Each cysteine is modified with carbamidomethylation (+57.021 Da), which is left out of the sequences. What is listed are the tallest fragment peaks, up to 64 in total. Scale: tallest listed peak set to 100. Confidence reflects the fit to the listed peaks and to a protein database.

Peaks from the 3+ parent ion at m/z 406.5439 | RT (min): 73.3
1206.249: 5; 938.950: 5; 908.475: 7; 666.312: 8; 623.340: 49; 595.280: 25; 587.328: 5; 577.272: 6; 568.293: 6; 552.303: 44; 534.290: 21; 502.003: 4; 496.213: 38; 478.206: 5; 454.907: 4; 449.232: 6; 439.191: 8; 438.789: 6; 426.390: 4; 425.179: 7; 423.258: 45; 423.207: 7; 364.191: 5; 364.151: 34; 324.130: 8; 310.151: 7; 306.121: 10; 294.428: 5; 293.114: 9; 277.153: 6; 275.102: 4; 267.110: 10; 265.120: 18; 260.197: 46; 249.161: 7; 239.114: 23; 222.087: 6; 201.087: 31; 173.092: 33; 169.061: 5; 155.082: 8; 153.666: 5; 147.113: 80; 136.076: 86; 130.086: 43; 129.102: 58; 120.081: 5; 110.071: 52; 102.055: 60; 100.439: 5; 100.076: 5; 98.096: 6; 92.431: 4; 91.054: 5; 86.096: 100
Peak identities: y1 +K (147.113), y2 +L (260.197), y3 +Y (423.258), y4 +E (552.303), y5 +A (623.340), y8 +Q[Deamidated]GV (908.475), b2 +AT (173.092), b3 +H (310.151), b4 +Q[Deamidated] (439.191), b5 +G (496.213), b6 +V (595.280), b7 +A (666.312), y1-H2O (129.102), y1-NH3 (130.086), y4-H2O (534.290), b2-H2O (155.082), b5-H2O (478.206), b6-H2O (577.272), internal AE (201.087), internal TH (239.114), internal YL-CO (249.161), internal EY-CO (265.120), internal HQ[Deamidated] (267.110), internal EY-H2O (275.102), internal YL (277.153), internal EY (293.114), internal HQ[Deamidated]G (324.130), internal AEY (364.151), internal THQ[Deamidated]G (425.179), imm. L/I (86.096), imm. E (102.055), imm. H (110.071), imm. Y (136.076)
Match: ATHQ[Deamidated]GVAEYLK (99%)
PTMs: deamidation on Q4 | Elemental formula: C54H84N14O18 | Explained intensity: 89% | Species: Helicobacter pylori | Precursor neutral mass: 1216.610 Da

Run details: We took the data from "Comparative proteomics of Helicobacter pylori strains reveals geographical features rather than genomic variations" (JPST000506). Conditions of this sample: organism: Helicobacter pylori. Enzyme used for proteolysis: trypsin.